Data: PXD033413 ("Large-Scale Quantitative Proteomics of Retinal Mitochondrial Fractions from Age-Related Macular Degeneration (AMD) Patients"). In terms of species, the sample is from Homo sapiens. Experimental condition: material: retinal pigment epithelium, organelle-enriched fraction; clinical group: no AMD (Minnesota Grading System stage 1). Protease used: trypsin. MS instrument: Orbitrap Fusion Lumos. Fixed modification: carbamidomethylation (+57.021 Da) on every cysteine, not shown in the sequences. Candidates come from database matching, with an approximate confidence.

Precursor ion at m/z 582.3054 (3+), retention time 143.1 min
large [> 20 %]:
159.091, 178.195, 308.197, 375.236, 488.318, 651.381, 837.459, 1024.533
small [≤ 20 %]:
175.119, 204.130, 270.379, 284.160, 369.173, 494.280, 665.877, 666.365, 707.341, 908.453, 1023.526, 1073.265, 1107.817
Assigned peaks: 159.091 -> imm(W) | 651.381 -> y5 | 837.459 -> y6 | 488.318 -> y4 | 375.236 -> y3 | 308.197 -> internal LPP | 665.877 -> y10 2+ | 1023.526 -> y7 | 175.119 -> y1 | 908.453 -> b8
First choice: EGDLPPLWWYIVTR (99%)
PTMs: none; Molecular formula: C85H121N19O21; Calculated mass: 1743.8984 Da; Bond coverage: 7 of 13; Protein match: NADH dehydrogenase [ubiquinone] 1 beta subcomplex subunit 9 (NDUFB9, Q9Y6M9); Protein positions: 160-173; Measured neutral mass: 1743.894 Da; Order not shown by the fragments: E1-L4, P5-L7, V12-T13